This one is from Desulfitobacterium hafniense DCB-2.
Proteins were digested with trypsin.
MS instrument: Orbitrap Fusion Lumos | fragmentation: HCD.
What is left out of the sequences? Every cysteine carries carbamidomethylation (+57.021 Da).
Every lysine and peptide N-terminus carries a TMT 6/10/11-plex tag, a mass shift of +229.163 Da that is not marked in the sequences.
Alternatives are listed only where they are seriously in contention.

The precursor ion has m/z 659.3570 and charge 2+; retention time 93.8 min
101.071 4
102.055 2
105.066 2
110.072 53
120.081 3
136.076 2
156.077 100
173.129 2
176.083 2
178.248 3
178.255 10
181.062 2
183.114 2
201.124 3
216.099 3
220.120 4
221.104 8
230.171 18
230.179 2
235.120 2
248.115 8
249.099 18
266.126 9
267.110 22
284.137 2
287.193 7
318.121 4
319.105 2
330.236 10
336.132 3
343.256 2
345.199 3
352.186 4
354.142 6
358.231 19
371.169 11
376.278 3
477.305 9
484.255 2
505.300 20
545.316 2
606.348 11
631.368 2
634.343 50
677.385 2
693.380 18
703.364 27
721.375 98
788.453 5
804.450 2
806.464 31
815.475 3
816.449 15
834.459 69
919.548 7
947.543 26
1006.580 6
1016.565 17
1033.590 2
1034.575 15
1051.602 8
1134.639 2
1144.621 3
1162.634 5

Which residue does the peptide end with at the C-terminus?
Histidine [H].

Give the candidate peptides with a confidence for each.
{"GAFESLLSQH": "firm, 99%"}

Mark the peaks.
y1 = 156.077, b5 = 721.375, b6 = 834.459, immonium H = 110.072, b4 = 634.343, a6 = 806.464, b5-H2O = 703.364, b7 = 947.543, y2-NH3 = 267.110, b3 = 505.300, b2 = 358.231, a5 = 693.380, cleaved tag = 230.171, b8-H2O = 1016.565, b6-H2O = 816.449, b8 = 1034.575, a4 = 606.348, y3 = 371.169, a2 = 330.236, y2-H2O = 266.126, a3 = 477.305, a7 = 919.548, b1 = 287.193, y3-NH3 = 354.142, a8 = 1006.580, b9 = 1162.634, immonium Q = 101.071, SQ internal = 216.099, immonium F = 120.081, b9-H2O = 1144.621, SL internal = 201.124, y2 = 284.137, SL-CO internal = 173.129, a9 = 1134.639, y4 = 484.255, SL-H2O internal = 183.114, immonium E = 102.055

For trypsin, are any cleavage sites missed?
Count: 0.

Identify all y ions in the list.
y1, y2, y3 and y4.

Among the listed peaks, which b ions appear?
b1, b2, b3, b4, b5, b6, b7, b8 and b9.

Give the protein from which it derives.
Diguanylate cyclase/phosphodiesterase with PAS/PAC sensor(S) (Dhaf_4544, B8FWP7), residues 171 to 180.